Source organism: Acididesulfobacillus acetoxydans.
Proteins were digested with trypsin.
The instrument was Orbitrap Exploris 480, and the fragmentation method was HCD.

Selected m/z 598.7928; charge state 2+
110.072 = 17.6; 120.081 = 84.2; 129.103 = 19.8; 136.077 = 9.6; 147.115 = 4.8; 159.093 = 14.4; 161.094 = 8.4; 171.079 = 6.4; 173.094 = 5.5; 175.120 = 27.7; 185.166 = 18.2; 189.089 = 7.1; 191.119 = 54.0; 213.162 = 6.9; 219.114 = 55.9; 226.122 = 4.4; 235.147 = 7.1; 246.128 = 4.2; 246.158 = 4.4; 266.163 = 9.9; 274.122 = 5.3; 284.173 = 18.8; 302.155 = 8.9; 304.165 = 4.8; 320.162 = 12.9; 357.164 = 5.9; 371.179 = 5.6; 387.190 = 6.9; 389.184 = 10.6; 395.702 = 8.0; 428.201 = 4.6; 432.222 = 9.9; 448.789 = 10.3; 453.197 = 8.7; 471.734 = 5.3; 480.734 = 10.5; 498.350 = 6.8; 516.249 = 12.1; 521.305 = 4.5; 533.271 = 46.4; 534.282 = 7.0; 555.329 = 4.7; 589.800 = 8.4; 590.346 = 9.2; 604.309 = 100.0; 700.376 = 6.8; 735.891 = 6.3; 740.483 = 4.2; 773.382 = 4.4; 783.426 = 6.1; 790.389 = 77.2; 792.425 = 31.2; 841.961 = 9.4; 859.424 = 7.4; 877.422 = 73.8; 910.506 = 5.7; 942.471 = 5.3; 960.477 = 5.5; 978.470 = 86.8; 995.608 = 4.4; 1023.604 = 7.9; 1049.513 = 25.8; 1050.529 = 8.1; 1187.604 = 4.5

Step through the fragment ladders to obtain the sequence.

The precursor ion at m/z 598.7928 carries charge 2+, so its neutral mass is 1195.571 Da.

y series, C-terminal end first, starting from the mass of water plus a proton (19.018):
y1 175.120: +156.102 = R
y2 304.165: +129.045 = E
y3 432.222: +128.057 = Q
y4 533.271: +101.049 = T
y5 604.309: +71.038 = A
y6 790.389: +186.080 = W
y7 877.422: +87.033 = S
y8 978.470: +101.048 = T
y9 1049.513: +71.043 = A
From the final y ion to the full peptide (MH+): 147.07 = F

Series: b; read from: N-terminus; start: a proton (1.007):
b2 219.114: +218.107 = a gap that may be A + F (this step gives no order)
b3 320.162: +101.048 = T

FATSWATQER is the matched peptide, and its calculated mass is 1195.562 Da.

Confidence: 0.99
Peak annotations:
120.081,immonium F
159.093,immonium W
161.094,int TS-28
171.079,int TS-18
173.094,int AT
175.120,y1
189.089,int TS
191.119,a2
219.114,b2
274.122,int SW
302.155,b3-18
304.165,y2
320.162,b3
387.190,y6-17^2+
389.184,b4-18
395.702,y6^2+
432.222,y3
480.734,y8-18^2+
516.249,y4-17
533.271,y4
604.309,y5
790.389,y6
877.422,y7
978.470,y8
1049.513,y9